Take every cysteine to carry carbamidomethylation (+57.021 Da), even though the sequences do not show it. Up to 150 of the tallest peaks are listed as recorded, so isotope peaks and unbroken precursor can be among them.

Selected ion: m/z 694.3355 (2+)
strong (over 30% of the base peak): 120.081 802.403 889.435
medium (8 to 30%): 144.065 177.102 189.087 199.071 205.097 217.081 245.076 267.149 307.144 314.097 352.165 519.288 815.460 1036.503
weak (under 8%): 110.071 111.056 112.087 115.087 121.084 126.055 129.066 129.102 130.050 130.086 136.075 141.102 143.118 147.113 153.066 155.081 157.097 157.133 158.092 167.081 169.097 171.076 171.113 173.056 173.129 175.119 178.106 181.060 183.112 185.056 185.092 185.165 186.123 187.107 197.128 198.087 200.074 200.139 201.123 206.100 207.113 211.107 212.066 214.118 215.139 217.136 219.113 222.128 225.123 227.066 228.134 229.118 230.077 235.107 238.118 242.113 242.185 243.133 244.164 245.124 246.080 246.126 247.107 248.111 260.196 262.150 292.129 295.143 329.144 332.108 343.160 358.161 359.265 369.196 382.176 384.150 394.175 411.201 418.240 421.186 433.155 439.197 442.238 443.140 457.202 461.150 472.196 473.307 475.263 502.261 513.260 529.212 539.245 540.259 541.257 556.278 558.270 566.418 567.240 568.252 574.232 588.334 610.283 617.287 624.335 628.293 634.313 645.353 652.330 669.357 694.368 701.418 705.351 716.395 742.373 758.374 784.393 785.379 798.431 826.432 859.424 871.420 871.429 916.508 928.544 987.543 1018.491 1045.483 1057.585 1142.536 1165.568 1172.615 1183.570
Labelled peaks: 112.087 -> R-NH3 immonium, 120.081 -> F immonium, 121.084 -> F immonium iso1, 129.102 -> internal GV-CO, 141.102 -> internal PA-CO, 157.097 -> internal GV, 158.092 -> y1-NH3, 167.081 -> internal SP-H2O, 169.097 -> internal PA, 175.119 -> y1, 177.102 -> a2, 178.106 -> a2 iso1, 185.092 -> internal SP, 187.107 -> internal VS, 189.087 -> internal DT-CO, 199.071 -> internal DT-H2O, 200.074 -> internal DT-H2O iso1, 205.097 -> b2, 206.100 -> b2 iso1, 207.113 -> internal FS-CO, 217.081 -> internal DT, 235.107 -> internal FS, 245.124 -> y2-NH3, 246.126 -> y2-NH3 iso1, 262.150 -> y2, 267.149 -> internal FF-CO, 295.143 -> internal FF, 352.165 -> b3, 382.176 -> internal FFS, 418.240 -> y4, 502.261 -> y5-NH3, 519.288 -> y5, 541.257 -> internal PADTGV, 568.252 -> b5-H2O, 617.287 -> y6-NH3, 634.313 -> y6, 705.351 -> y7, 784.393 -> y8-H2O, 785.379 -> y8-NH3, 802.403 -> y8, 871.429 -> y9-H2O, 889.435 -> y9, 1018.491 -> y10-H2O, 1036.503 -> y10, 1165.568 -> y11-H2O, 1183.570 -> y11
Plausible peptides:
- GFFFSPADTGVSR [0.99]
Mods: none; Monoisotopic mass: 1386.6568 Da; Precursor error: -0.3 ppm; Matched intensity: 65%; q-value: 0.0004; Measured neutral mass: 1386.656 Da

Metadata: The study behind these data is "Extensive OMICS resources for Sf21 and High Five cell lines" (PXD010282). Organisms in this study: Spodoptera frugiperda and Trichoplusia ni. Recorded for this sample: strain: Sf21; material: cells; extract: tryptic peptides, high pH reversed-phase prefractionated; method: MaxQuant Andromeda peak list, HCD FTMS. Proteins were digested with trypsin. Fragment peaks have been charge-reduced to 1+ wherever their charge could be determined.